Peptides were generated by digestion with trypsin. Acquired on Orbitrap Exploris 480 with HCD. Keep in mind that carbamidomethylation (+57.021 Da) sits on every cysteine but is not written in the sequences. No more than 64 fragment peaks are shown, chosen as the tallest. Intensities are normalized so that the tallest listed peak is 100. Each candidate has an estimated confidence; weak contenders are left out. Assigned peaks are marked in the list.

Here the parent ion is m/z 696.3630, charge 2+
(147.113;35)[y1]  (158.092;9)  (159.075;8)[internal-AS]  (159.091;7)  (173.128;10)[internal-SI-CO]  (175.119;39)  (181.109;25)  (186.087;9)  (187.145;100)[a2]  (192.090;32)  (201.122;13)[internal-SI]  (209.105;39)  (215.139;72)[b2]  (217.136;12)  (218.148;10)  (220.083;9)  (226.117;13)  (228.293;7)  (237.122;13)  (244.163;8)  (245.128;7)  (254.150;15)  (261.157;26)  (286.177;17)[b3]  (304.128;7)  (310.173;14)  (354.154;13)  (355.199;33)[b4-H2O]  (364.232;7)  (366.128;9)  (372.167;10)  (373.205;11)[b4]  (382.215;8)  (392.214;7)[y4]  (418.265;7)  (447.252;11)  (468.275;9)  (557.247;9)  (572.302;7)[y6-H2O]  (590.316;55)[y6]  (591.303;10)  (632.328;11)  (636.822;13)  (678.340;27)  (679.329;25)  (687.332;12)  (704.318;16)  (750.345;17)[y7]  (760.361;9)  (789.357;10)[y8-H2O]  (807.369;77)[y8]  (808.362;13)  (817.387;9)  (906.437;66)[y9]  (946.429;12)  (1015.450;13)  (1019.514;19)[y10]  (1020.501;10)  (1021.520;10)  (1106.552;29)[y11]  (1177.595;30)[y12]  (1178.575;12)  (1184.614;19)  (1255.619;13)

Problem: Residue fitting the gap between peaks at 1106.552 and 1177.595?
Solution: The two peaks differ by 71.043; this matches alanine (A), residue mass 71.037.

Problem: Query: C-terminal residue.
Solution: K = lysine.

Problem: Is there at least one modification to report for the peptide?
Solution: None to report.

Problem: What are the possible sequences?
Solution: TLASIVGCPTGTSK
Probability: 99%

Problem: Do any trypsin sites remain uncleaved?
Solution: Zero missed sites.

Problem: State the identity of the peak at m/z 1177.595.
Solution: The ion at m/z 1177.595 is y12, corresponding to the last 12 residues (ASIVGCPTGTSK), charge 1+.